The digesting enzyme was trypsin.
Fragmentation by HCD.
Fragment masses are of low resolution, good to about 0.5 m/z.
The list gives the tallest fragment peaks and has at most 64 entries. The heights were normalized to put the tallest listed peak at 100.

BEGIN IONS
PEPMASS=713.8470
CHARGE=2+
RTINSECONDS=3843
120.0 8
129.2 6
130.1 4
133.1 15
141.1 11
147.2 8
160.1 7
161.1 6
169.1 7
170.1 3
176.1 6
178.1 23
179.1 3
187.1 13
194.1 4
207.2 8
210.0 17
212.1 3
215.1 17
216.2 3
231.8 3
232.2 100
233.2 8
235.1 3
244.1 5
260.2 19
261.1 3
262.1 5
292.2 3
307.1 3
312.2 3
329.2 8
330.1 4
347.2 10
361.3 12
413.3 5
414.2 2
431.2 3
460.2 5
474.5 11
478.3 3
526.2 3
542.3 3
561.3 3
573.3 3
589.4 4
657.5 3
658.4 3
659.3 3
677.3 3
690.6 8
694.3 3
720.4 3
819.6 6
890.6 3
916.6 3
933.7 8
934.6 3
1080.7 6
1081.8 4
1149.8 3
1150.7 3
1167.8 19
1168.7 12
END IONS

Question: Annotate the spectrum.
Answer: 147.2: y1 +K, 361.3: y3 +TI, 474.5: y4 +L, 589.4: y5 +D, 690.6: y6 +T, 819.6: y7 +E, 933.7: y8 +N, 1080.7: y9 +F, 347.2: b3 +C[+57.0215]VS, 129.2: y1-H2O, 916.6: y8-NH3, 329.2: b3-H2O, 720.4: b6-NH3, 133.1: a1, 232.2: a2, 260.2: b2 or y2, 1167.8: y10 or b10, 120.0: Imm-F, 934.6: y8 13C, 1081.8: y9 13C

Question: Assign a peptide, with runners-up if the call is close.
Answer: C[+57.0215]VSFNETDLTIK (near certain, 99%)

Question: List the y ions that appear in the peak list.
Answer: y1, y3, y4, y5, y6, y7, y8 and y9.

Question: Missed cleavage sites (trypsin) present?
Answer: Count: 0.

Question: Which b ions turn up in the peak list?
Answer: b3.